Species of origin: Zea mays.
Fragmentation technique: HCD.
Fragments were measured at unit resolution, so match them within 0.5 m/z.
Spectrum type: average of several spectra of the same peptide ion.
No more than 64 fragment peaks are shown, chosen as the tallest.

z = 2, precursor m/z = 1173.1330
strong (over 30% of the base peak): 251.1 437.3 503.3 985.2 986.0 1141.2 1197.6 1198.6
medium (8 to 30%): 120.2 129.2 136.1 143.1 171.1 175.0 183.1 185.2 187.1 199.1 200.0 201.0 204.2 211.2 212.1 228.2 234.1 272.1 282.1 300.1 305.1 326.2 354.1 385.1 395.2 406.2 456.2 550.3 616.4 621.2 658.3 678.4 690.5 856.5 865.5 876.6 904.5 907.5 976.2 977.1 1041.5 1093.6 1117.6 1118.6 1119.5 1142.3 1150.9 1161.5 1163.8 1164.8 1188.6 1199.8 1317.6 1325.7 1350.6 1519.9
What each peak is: {"y2": 204.2, "y3": 305.1, "y4": 406.2, "y5": 503.3, "y6": 616.4, "y9": 907.5, "b2": 251.1, "b3": 437.3, "b4": 550.3, "b5": 678.4, "b7": 904.5, "b8": 1041.5, "b9": 1188.6, "b10": 1325.7, "b14++": 865.5, "y2-NH3": 187.1, "a7": 876.6}
Proposed peptides:
1. LHWLQLLHFHIGSM[Oxidation]IPTTGK [0.99]
Theoretical neutral mass: 2344.2514 Da; Explained intensity: 28%